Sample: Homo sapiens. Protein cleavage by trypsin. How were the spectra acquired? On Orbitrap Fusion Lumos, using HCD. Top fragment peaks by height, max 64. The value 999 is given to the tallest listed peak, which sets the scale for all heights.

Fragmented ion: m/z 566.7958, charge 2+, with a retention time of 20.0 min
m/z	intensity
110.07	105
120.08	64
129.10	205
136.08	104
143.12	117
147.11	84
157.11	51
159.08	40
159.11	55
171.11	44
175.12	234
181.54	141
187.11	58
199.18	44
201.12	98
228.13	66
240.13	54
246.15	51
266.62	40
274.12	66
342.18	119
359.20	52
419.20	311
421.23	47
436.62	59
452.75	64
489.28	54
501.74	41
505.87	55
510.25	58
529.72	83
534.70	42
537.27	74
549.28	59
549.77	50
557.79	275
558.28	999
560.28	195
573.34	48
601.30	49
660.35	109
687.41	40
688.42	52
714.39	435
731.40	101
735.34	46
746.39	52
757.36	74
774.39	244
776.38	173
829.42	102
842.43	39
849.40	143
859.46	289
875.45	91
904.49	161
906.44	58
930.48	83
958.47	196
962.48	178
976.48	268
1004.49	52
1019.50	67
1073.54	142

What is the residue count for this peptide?
Length: 9 residues.

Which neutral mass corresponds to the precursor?
Evaluating 2 × (m/z − 1.00728) gives 1131.577 Da.

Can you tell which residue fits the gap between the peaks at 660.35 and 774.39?
Measured gap 114.04 versus residue mass 114.04: a match to asparagine (N).

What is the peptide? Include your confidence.
RFDLQNPSR
Match confidence: 99%

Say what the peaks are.
parent-NH3 2+ 558.28 | y6 714.39 | b3 419.20 | parent-H2O 2+ 557.79 | y8 976.48 | b6 774.39 | y1 175.12 | b8 958.47 | y3-NH3 342.18 | b5 660.35 | y7 829.42 | a8 930.48 | b6-NH3 757.36 | imm. F 120.08 | a6 746.39 | y3 359.20 | y1-H2O 157.11 | y5 601.30

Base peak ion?
mz=558.28; ion=parent-NH3 2+; description=the whole peptide after loss of ammonia